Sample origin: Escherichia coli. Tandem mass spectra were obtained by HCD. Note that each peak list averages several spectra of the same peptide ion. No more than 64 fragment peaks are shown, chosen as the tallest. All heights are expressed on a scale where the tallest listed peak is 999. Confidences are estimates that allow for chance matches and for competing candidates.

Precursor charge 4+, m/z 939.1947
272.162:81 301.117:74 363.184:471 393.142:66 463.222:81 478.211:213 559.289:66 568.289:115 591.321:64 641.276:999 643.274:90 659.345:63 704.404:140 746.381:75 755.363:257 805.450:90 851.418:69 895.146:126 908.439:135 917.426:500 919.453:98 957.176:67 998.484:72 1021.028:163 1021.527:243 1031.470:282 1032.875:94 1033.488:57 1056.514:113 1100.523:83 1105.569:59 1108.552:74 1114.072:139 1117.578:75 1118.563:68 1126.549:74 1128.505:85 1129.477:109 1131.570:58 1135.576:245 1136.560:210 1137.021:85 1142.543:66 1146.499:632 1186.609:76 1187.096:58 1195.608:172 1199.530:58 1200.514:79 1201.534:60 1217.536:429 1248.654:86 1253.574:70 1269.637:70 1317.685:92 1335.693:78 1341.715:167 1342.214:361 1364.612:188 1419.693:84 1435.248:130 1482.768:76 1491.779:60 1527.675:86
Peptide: FSIDKLTNTDLSFGPFKEWYFAN[Deamidated]NYIYDMGR, probability 0.95
Formula: C176H245N39O51S
Protein's organism: Escherichia coli
Order not shown by the fragments: F1-D4, N8-D10, G14-E18, Y25-I26, M29-R31
Matched peaks:
internal-AN[Deamidated]N 301.117
y3 363.184
internal-N[Deamidated]NY 393.142
b4 463.222
y4 478.211
b10-H2O^2 559.289
b10^2 568.289
b5 591.321
y5 641.276
b12-H2O^2 659.345
b6 704.404
b7 805.450
internal-PFKEWY 851.418
b23^3 908.439
y7 917.426
b18^2 1021.028
b18^2 isotope 1021.527
y8 1031.470
b19-NH3^2 1105.569
b19^2 1114.072
b10-H2O 1117.578
b10-H2O isotope 1118.563
y9-NH3 1129.477
b10 1135.576
b10 isotope 1136.560
y9 1146.499
b20-H2O^2 1186.609
b20-NH3^2 1187.096
b20^2 1195.608
y10-H2O 1199.530
y10-NH3 1200.514
y19-NH3^2 1201.534
y10 1217.536
b11 1248.654
y20^2 1253.574
b12-H2O 1317.685
b12 1335.693
y11 1364.612
b13 1482.768
y12 1527.675